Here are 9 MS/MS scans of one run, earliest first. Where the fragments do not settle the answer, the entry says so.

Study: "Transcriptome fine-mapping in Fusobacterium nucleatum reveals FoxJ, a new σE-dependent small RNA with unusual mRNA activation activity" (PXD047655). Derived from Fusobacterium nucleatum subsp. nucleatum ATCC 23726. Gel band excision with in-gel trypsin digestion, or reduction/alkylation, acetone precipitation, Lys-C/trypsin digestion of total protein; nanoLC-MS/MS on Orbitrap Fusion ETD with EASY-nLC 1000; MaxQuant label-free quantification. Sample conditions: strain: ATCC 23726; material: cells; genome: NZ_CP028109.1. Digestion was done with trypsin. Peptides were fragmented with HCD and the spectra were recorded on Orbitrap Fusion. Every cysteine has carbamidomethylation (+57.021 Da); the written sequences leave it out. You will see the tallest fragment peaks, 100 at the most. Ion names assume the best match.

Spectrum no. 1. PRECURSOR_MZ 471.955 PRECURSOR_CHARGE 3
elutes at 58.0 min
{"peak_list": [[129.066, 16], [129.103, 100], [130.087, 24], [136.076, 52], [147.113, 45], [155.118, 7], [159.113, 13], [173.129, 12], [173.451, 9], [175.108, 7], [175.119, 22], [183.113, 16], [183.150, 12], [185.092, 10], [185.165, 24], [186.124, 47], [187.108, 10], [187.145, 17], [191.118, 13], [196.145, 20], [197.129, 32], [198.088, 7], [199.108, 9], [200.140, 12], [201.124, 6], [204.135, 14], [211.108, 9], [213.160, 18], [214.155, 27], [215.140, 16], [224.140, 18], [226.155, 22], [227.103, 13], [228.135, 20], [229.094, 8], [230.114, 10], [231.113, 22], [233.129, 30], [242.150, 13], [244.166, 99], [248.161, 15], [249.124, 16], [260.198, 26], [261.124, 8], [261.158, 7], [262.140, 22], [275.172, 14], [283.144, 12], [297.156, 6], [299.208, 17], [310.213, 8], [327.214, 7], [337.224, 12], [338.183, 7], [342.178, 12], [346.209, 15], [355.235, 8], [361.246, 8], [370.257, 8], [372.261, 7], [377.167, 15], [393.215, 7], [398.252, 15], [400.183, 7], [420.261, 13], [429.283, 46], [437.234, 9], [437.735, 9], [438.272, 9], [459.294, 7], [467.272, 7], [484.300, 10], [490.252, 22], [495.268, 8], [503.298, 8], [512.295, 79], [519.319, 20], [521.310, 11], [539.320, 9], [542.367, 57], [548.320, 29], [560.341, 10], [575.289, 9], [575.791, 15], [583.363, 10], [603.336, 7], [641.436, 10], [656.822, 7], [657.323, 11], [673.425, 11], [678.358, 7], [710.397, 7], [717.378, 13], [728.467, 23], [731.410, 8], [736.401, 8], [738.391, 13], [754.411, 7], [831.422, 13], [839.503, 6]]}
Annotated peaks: y1 +K at 147.113, y2 +P at 244.166, y3 +K at 372.261, y4 +G at 429.283, y5 +I at 542.367, y6 +V at 641.436, y7 +S at 728.467, b2 +QI at 242.150, b3 +I at 355.235, y1-H2O at 129.103, y1-NH3 at 130.087, y2-H2O at 226.155, y8-NH3 at 839.503, b2-H2O at 224.140, b3-H2O at 337.224, b4-H2O at 438.272, b5-H2O at 539.320, b7-H2O at 754.411, a2 at 214.155, internal-IGK at 299.208
Call: QIITTQSVIGKPK via the M+1 peak (confidence 99%)
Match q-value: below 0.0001 | From protein: ThiF family protein (HMPREF0397_0601, D5RBL6) | Position in protein: 63-75

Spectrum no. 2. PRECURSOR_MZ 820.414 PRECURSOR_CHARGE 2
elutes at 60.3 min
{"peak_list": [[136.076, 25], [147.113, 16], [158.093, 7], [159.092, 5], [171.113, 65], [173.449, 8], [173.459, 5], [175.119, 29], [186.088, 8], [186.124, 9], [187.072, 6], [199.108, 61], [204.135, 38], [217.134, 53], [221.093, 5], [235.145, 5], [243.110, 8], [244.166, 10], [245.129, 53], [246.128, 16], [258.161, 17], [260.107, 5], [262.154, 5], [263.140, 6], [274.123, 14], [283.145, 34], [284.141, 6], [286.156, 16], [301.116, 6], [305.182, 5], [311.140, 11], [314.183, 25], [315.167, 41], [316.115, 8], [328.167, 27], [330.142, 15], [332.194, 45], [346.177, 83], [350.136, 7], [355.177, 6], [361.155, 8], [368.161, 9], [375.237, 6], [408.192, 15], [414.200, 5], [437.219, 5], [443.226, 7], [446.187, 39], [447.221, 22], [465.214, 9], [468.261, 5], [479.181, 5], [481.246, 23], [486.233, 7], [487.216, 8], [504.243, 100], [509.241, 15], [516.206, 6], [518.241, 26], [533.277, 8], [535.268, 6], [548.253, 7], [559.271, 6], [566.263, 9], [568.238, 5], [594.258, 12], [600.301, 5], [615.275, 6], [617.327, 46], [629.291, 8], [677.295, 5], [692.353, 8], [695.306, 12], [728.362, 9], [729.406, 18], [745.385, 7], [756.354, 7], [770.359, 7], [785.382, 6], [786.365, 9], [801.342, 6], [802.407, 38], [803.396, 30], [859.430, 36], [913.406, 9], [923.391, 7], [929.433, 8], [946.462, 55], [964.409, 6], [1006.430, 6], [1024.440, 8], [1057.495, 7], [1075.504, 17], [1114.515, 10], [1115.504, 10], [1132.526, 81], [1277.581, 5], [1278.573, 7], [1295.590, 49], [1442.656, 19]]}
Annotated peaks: y1 +K at 147.113, y2 +G at 204.135, y3 +T at 305.182, y5 +PM at 533.277, b2 +VY at 263.140, y2-H2O at 186.124, y9-H2O 2+ at 487.216, b2-H2O at 245.129, b7-H2O at 745.385, a2 at 235.145, imm(Y) at 136.076
Call: VYVGKTDDIDPMTGK via the M+1 peak (confidence 50%); or TRLGSASEFRDSQGK via the M+1 peak (confidence 10%)
More than one peptide fits the precursor and some of the fragments.

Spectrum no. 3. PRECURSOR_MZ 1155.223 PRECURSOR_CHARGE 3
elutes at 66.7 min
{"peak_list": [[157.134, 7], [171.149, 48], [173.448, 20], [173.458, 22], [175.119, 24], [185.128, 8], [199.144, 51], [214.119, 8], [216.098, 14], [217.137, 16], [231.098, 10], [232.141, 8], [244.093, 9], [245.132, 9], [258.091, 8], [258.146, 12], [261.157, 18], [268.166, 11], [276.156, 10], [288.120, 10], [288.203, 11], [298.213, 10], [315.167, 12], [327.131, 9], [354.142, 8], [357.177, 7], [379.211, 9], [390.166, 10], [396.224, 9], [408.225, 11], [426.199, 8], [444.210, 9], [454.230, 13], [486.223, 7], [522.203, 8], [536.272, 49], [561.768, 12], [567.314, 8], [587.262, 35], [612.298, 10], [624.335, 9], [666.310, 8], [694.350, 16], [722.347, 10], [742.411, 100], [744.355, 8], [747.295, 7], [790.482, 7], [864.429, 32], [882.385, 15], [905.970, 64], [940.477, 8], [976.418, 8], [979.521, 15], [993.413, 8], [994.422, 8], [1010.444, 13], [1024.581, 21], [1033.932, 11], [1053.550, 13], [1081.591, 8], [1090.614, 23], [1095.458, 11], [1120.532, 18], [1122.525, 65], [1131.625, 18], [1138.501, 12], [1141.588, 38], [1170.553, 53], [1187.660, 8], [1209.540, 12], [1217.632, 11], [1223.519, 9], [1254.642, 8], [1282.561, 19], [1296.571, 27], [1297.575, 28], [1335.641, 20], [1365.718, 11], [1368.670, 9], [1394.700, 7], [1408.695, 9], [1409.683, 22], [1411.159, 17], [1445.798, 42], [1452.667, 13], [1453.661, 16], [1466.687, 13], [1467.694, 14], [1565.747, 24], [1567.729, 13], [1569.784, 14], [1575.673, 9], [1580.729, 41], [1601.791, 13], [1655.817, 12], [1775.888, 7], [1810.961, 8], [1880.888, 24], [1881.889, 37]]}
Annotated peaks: y2 +EK at 276.156, y4 +PY at 536.272, y10 at 1122.525, y10 2+ at 561.768, y11 +C at 1282.561, y13 +GL at 1452.667, y25 2+ at 1411.159, b2 +VV at 199.144, b3 +V at 298.213, b10 at 1081.591, y2-H2O at 258.146, y26-H2O 2+ at 1466.687, b6-H2O at 624.335, a2 at 171.149, internal-ADG at 244.093, internal-VNT at 315.167, internal-ADGL at 357.177, internal-PYE at 390.166, internal-VNTE at 444.210, internal-PCGSGK at 587.262, y13 M+1 at 1453.661
Call: VVVNTEPVKDEKN(deam)EIEADGLCPCGSGKPYEK via the M+1 peak (confidence 85%)
From protein: Protein translocase subunit SecA (secA, Q8RI93) | Position in protein: 835-865

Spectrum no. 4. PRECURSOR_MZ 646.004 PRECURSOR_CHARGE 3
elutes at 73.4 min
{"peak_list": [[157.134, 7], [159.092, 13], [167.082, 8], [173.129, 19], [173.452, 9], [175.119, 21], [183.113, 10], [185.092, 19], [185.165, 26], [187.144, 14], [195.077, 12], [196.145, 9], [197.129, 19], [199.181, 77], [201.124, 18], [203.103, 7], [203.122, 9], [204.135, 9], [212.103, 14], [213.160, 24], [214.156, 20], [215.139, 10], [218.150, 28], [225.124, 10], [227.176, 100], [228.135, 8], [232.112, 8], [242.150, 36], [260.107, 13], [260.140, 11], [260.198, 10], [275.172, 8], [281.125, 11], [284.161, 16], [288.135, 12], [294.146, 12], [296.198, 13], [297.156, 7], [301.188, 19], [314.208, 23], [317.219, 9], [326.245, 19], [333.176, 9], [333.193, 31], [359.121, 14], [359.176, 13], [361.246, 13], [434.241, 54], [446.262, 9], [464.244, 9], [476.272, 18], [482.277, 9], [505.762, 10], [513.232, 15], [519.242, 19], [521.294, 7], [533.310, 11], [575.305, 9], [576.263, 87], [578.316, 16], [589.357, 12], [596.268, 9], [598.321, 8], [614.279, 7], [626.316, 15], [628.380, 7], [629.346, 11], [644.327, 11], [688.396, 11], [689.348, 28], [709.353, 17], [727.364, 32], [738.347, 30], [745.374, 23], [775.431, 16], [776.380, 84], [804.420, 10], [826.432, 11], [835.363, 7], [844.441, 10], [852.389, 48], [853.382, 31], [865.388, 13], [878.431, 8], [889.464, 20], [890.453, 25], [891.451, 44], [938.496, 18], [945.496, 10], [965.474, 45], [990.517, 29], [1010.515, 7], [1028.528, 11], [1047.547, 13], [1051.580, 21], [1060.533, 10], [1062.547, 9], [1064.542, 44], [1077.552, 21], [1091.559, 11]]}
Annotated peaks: y2 +AK at 218.150, y3 +D at 333.176, y5 +GE at 519.242, y6 +G at 576.263, y7 +L at 689.348, y8 +S at 776.380, y9 +L at 889.464, y10 +T at 990.517, y11 +T at 1091.559, b6 at 644.327, b7 +T at 745.374, b8 +V at 844.441, b9 +T at 945.496, y2-NH3 at 201.124, b5-H2O at 513.232, b6-H2O at 626.316, b7-H2O at 727.364, b8-H2O at 826.432, b9-H2O 2+ at 464.244, b10-H2O at 1028.528, a2 at 203.103, internal-LGG at 228.135, internal-ITV-H2O at 296.198, internal-ITV at 314.208, internal-GGED at 359.121
Call: ETKGDITVTTLSLGGEDAK via the M+1 peak (confidence 99%)
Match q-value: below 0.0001 | From protein: Electron transfer flavoprotein subunit beta (etfB, D5REL2) | Position in protein: 51-69

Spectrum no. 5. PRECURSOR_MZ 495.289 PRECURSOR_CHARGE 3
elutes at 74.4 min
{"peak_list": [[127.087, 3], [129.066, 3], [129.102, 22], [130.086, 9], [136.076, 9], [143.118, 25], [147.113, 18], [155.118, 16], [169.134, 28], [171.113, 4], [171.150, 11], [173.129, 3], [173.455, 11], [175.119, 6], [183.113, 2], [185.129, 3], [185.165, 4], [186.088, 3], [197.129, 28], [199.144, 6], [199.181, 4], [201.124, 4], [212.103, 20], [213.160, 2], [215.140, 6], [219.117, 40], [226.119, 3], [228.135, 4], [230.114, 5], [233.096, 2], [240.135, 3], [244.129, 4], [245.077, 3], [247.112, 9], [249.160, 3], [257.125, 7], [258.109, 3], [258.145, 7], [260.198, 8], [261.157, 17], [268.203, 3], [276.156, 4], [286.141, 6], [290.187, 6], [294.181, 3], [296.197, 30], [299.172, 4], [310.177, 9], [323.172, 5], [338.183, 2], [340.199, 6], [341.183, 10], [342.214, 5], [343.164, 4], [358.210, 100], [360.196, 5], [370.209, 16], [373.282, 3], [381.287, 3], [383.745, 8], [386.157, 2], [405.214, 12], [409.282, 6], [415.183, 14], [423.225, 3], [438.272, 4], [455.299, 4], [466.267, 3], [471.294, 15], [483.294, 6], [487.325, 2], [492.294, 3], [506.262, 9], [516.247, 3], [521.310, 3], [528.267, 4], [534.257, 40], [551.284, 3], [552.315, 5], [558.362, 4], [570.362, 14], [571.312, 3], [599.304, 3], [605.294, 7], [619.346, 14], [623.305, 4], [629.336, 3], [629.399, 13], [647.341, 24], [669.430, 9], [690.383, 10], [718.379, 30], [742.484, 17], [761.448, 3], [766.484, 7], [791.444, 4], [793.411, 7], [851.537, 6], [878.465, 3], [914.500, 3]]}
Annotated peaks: y1 +K at 147.113, y2 +N at 261.157, y3 +P at 358.210, y4 +I at 471.294, y5 +V at 570.362, y6 +V at 669.430, y7 +P at 766.484, y7 2+ at 383.745, b2 +FK(me) at 290.187, b3 +D at 405.214, b4 +E at 534.257, b5 +I at 647.341, b6 +A at 718.379, b8 +PV at 914.500, y1-H2O at 129.102, y1-NH3 at 130.086, y2-NH3 at 244.129, y3-H2O at 340.199, y3-NH3 at 341.183, b4-H2O at 516.247, b5-H2O at 629.336, a4 at 506.262, a5 at 619.346, a6 at 690.383, internal-PVV at 296.197, internal-PVVI at 409.282
Call: FK(me)DEIAPVVIPNK (confidence 85%)
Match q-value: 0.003 | From protein: Acetyl-CoA C-acetyltransferase (atoB, D5RE94) | Position in protein: 196-208

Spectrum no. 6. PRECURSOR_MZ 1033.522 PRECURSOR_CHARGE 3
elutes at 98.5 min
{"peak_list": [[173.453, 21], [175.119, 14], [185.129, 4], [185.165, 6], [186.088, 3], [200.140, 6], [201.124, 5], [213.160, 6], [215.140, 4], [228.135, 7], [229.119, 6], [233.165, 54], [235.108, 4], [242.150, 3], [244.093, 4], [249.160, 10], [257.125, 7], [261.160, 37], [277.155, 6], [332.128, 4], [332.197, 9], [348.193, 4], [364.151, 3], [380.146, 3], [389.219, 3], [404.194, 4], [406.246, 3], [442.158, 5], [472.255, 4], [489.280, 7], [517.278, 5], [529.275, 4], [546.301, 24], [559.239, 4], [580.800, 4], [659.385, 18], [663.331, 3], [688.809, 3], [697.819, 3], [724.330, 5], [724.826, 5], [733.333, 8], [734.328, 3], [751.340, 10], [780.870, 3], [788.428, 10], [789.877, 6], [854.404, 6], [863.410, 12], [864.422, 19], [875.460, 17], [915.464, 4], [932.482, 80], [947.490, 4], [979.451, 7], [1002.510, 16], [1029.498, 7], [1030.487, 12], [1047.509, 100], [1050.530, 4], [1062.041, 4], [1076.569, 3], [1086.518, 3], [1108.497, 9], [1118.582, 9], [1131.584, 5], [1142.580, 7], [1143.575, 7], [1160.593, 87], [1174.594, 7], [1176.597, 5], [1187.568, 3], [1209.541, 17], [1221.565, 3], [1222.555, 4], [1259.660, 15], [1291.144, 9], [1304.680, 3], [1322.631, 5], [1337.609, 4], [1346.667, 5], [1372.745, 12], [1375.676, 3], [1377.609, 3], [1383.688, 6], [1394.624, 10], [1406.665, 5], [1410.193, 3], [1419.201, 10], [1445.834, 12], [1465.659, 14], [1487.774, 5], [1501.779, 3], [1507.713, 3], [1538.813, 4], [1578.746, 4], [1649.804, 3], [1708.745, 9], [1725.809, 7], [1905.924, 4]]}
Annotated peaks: y1 +R at 175.119, y5 at 489.280, y6 +G at 546.301, y7 +I at 659.385, y8 +E at 788.428, y9 +S at 875.460, y10 +G at 932.482, y11 +N(deam) at 1047.509, y12 +L at 1160.593, y12 2+ at 580.800, y13 +V at 1259.660, y14 +L at 1372.745, y15 +D at 1487.774, y20 2+ at 1062.041, y21 2+ +I at 1118.582, y24 2+ +TED at 1291.144, y26 2+ +GQ at 1383.688, y27 2+ +A at 1419.201, b2 +FL at 261.160, b3 +A at 332.197, b4 +G at 389.219, b5 +Q at 517.278, b10 at 1131.584, b12 +TN at 1346.667, b15 +TYD at 1725.809, b15 2+ at 863.410, y5-NH3 at 472.255, y6-NH3 at 529.275, y11-H2O at 1029.498, y11-NH3 at 1030.487, y12-H2O at 1142.580, y12-NH3 at 1143.575, y27-H2O 2+ at 1410.193, b15-H2O 2+ at 854.404, a2 at 233.165, internal-LA at 185.129, internal-LV-CO at 185.165, internal-GQ at 186.088, internal-SI at 201.124, internal-LV at 213.160, internal-IGG at 228.135, internal-DI at 229.119, internal-LAG at 242.150, internal-AGQ at 257.125, internal-TYD at 380.146
Call: FLAGQTEDIRTNTYDLVLN(deam)GSEIGGGSIR via the M+1 peak (confidence 90%)
From protein: Aspartate--tRNA ligase (aspS, Q8RGJ4) | Position in protein: 466-494

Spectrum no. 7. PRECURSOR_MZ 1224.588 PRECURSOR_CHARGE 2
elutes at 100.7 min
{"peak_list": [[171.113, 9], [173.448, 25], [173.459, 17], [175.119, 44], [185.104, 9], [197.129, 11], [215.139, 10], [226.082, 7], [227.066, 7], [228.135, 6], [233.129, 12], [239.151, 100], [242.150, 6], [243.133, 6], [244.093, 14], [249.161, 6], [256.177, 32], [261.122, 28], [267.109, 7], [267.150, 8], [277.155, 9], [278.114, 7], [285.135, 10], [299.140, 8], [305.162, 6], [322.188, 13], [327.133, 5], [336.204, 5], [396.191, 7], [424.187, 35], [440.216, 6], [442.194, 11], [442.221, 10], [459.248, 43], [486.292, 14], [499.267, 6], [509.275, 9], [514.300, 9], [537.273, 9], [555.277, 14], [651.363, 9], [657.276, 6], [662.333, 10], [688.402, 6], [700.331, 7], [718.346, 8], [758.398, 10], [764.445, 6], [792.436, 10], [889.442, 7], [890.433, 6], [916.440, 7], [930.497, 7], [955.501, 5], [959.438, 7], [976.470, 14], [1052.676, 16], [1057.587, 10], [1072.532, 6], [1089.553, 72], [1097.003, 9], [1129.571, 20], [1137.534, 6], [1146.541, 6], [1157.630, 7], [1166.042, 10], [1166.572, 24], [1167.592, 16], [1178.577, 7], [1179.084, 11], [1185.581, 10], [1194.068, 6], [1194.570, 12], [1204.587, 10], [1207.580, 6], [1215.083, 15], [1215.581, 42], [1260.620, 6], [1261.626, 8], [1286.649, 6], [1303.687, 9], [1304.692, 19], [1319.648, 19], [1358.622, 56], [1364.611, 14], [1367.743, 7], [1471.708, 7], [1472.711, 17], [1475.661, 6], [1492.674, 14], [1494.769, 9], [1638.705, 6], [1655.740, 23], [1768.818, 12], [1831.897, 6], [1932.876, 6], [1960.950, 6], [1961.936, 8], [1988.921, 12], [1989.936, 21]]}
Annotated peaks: y1 +R at 175.119, y2 +F at 322.188, y3 +H at 459.248, y6 +GLE at 758.398, y7 +M at 889.442, y8 +S at 976.470, y9 +L at 1089.553, y10 +D at 1204.587, y11 +C at 1364.611, y12 +Q at 1492.674, y13 +Y at 1655.740, y14 +I at 1768.818, b2 +VR at 256.177, b6 at 792.436, b7 +Y at 955.501, b10 +QCD at 1358.622, b11 +L at 1471.708, b16 at 1988.921, y2-NH3 at 305.162, y3-NH3 at 442.221, y8-NH3 at 959.438, y9-NH3 at 1072.532, y13-NH3 at 1638.705, y18-NH3 2+ at 1166.042, b2-NH3 at 239.151, b3-NH3 at 336.204, b4-NH3 at 499.267, b5-NH3 at 662.333, a6 at 764.445, prec-H2O 2+ at 1215.083, prec-NH3 2+ at 1215.581, internal-GL at 171.113, internal-LE-CO at 215.139, internal-PY-CO at 233.129, internal-LE at 243.133, internal-YI-CO at 249.161, internal-PY at 261.122, internal-EH at 267.109, internal-YI at 277.155, internal-HF at 285.135, internal-YY-CO at 299.140, internal-YY at 327.133, internal-PYY at 424.187, internal-YYI at 440.216, internal-PYYI at 537.273, internal-PYYIY at 700.331, b11 M+1 at 1472.711, b16 M+1 at 1989.936
Call: VRPYYIYQCDLSMGLEHFR via the M+1 peak (confidence 99%)
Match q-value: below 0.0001 | From protein: L-lysine 2,3-aminomutase (kamA, Q8RHX4) | Position in protein: 286-304

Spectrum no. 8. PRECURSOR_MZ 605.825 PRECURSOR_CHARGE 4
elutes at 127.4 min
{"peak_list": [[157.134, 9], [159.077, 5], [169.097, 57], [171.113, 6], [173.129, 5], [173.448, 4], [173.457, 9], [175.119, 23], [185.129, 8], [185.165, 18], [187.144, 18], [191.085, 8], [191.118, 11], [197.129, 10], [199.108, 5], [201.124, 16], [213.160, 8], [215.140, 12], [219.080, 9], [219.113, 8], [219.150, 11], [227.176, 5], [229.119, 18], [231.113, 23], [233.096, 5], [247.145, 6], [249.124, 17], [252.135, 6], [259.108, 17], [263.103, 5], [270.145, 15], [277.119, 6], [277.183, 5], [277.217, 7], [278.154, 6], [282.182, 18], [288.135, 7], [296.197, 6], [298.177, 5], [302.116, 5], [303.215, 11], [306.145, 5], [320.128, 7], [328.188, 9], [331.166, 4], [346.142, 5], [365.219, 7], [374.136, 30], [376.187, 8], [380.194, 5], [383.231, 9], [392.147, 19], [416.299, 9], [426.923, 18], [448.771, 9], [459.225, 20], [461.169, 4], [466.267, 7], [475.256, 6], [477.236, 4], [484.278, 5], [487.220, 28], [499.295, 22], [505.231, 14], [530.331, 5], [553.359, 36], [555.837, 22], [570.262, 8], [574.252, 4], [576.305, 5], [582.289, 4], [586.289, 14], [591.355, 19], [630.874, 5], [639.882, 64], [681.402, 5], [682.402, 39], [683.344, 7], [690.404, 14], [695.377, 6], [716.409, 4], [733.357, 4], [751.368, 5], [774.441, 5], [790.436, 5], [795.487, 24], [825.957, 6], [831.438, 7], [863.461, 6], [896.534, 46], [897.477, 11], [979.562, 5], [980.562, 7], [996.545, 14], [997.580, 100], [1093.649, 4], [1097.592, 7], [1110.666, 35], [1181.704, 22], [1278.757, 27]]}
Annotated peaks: y1 +R at 175.119, y2 +K at 303.215, y3 +I at 416.299, y4 +H at 553.359, y4 2+ at 277.183, y5 +E at 682.402, y6 +I at 795.487, y7 +T at 896.534, y7 2+ at 448.771, y8 +T at 997.580, y8 2+ at 499.295, y9 +I at 1110.666, y9 2+ at 555.837, y10 +A at 1181.704, y10 2+ at 591.355, y11 +P at 1278.757, y11 2+ at 639.882, y11 3+ at 426.923, y12 2+ +T at 690.404, b2 +EF at 277.119, b3 +D at 392.147, b4 +L at 505.231, b6 +VF at 751.368, y8-H2O at 979.562, y8-NH3 at 980.562, y9-NH3 at 1093.649, y11-H2O 2+ at 630.874, y12-H2O 2+ at 681.402, y14-H2O 2+ at 790.436, y15-H2O 2+ at 825.957, b2-H2O at 259.108, b3-H2O at 374.136, b4-H2O at 487.220, b5-H2O at 586.289, b6-H2O at 733.357, a2 at 249.124, a4 at 477.236, internal-AI-CO at 157.134, internal-AS at 159.077, internal-PA at 169.097, internal-TP-CO at 171.113, internal-AI at 185.129, internal-LV-CO at 185.165, internal-IT-CO at 187.144, internal-SM-CO at 191.085, internal-FA-CO at 191.118, internal-IT-H2O at 197.129, internal-TP at 199.108, internal-DL-CO at 201.124, internal-LV at 213.160, internal-IT at 215.140, internal-SM at 219.080, internal-FA at 219.113, internal-VF-CO at 219.150, internal-DL at 229.119, internal-MT at 233.096, internal-VF at 247.145, internal-TPA-H2O at 252.135, internal-FD at 263.103, internal-TPA at 270.145, internal-PAI at 282.182, internal-FAS-H2O at 288.135, internal-SMT-H2O at 302.116, internal-FAS at 306.145, internal-SMT at 320.128, internal-DLV at 328.188, internal-FDL at 376.187, internal-IEH at 380.194, internal-TPAI at 383.231, internal-FDLV at 475.256, internal-PAITT at 484.278
Call: EFDLVFASMTPAITTIEHIKR via the M+1 peak (confidence 99%)
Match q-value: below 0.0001 | From protein: Methyltransferase domain protein (HMPREF0397_0765, D5RC30) | Position in protein: 125-145

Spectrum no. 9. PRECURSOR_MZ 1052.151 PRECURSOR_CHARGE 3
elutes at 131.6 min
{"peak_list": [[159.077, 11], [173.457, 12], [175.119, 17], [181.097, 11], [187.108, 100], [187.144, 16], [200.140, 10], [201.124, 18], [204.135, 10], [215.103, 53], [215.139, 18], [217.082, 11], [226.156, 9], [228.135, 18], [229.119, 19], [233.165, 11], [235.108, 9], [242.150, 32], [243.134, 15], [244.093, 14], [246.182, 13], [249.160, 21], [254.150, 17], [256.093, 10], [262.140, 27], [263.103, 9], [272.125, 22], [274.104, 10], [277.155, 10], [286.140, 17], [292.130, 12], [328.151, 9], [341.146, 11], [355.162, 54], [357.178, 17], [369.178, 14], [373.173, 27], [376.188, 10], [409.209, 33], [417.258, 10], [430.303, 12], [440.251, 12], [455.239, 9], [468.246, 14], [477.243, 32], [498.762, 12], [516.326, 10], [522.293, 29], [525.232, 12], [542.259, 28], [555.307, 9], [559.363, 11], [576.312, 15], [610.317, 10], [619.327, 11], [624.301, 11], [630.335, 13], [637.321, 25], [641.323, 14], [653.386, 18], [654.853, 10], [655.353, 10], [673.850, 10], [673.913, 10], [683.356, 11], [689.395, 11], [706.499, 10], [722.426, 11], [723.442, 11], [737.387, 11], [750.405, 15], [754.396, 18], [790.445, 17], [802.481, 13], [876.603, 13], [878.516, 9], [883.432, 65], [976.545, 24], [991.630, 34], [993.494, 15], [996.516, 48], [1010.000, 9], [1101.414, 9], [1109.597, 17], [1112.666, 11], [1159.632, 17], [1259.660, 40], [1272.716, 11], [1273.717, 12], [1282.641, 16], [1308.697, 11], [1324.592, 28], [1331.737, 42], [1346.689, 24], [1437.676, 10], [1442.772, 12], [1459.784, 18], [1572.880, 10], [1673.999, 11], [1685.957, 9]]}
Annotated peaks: y2 +DK at 262.140, y3 +F at 409.209, y4 +L at 522.293, y5 +D at 637.321, y6 +L at 750.405, y8 +NE at 993.494, y11 +SED at 1324.592, y12 +L at 1437.676, b2 +DV at 215.103, b3 +G at 272.125, b4 +T at 373.173, b4-H2O at 355.162, b5-H2O at 468.246, a2 at 187.108, internal-NEL at 357.178, internal-DLF at 376.188
Call: DVGTIQSFWDAHMDLLSEDNELDLFDK via the M+1 peak (confidence 90%)
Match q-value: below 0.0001 | From protein: Glucose-1-phosphate adenylyltransferase (glgC, Q8RF63) | Position in protein: 248-274